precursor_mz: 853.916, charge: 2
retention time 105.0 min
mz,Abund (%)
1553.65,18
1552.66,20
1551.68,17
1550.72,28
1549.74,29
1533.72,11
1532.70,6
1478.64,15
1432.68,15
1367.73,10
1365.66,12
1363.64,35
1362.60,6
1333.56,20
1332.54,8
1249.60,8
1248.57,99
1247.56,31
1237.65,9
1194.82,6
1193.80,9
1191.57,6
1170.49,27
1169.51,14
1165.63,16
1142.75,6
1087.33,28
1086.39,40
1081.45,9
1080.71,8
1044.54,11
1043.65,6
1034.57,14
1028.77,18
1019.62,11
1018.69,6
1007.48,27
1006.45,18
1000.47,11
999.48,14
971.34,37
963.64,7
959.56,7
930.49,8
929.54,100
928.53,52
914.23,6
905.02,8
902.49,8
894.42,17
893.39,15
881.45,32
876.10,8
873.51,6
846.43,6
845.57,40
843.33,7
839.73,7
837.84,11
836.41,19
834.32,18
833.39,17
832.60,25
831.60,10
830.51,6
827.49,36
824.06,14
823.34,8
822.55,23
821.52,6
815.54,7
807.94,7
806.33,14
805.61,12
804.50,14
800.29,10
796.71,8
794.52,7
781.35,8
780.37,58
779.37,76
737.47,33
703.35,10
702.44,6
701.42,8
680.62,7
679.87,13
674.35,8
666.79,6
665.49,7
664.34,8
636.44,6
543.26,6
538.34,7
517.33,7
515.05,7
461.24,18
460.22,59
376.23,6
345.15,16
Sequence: [TMT6plex]-DDGFDNLYYVTR
Conf.: 0.99
Elemental formula: C74[13C]4H112N17[15N]O25; Calculated mass: 1705.8151 Da; Backbone bonds with an ion: 10 of 11; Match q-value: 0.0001; Taxon: Homo sapiens; Stretches of unproven order: V10-T11
Explained peaks: 345.15 [b1] | 460.22 [b2] | 461.24 [b2 isotope] | 517.33 [b3] | 538.34 [y4] | 636.44 [a4] | 664.34 [b4] | 701.42 [y5] | 779.37 [b5] | 893.39 [b6] | 928.53 [y7] | 1006.45 [b7] | 1043.65 [y8] | 1169.51 [b8] | 1247.56 [y10] | 1332.54 [b9] | 1362.60 [y11] | 1532.70 [b11]

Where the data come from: Origin (species): Homo sapiens. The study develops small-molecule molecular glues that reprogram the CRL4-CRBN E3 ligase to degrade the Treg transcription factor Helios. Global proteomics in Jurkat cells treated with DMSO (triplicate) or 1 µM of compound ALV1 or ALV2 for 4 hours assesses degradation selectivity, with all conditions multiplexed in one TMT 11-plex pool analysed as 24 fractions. Conditions of this sample: run type: fraction series; strain: Jurkat; material: cells; health: T-cell acute lymphoblastic leukemia cell line; time: 4 hours; tmt channels: vehicle (DMSO) x3, ALV1 1 µM, ALV2 1 µM; fraction: 3. The protease here was trypsin. Acquired on Orbitrap Fusion Lumos with CID. Fragments were measured at unit resolution, so match them within 0.5 m/z.